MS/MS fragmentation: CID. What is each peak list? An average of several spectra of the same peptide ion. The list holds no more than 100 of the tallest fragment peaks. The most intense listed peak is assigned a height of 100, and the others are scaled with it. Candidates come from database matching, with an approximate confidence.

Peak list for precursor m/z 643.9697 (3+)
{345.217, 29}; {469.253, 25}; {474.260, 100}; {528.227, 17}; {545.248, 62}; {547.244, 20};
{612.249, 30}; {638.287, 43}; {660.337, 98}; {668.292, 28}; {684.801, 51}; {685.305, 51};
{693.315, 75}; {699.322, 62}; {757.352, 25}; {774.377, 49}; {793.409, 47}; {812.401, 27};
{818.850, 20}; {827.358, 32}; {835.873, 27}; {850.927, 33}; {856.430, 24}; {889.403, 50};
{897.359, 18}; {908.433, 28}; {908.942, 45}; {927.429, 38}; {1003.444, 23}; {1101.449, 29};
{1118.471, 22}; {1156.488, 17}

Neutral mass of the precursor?
A neutral mass of 1928.887 Da follows from (m/z − 1.00728) × 3.

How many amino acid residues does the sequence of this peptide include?
17 amino acid residues.

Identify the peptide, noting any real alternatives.
KMPGMPGLDNDNWEVAR (prob. 0.99)

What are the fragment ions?
345.217 y3+, 474.260 y4+, 528.227 b5-NH3+, 545.248 b5+, 612.249 internal-PGLDND, 638.287 prec-NH3+++, 660.337 y5+, 684.801 y12-NH3++, 685.305 y12-NH3++ M+1, 693.315 y12++, 699.322 b7+, 757.352 y6-NH3+, 774.377 y6+, 812.401 b8+, 827.358 y15-NH3++, 835.873 y15++, 889.403 y7+, 927.429 b9+, 1003.444 y8+, 1101.449 y9-NH3+, 1118.471 y9+, 1156.488 b11+

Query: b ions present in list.
b5, b7, b8, b9 and b11.

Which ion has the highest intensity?
The peak at m/z 474.260 is assigned to y4+, which represents the last 4 residues (EVAR), charge 1+.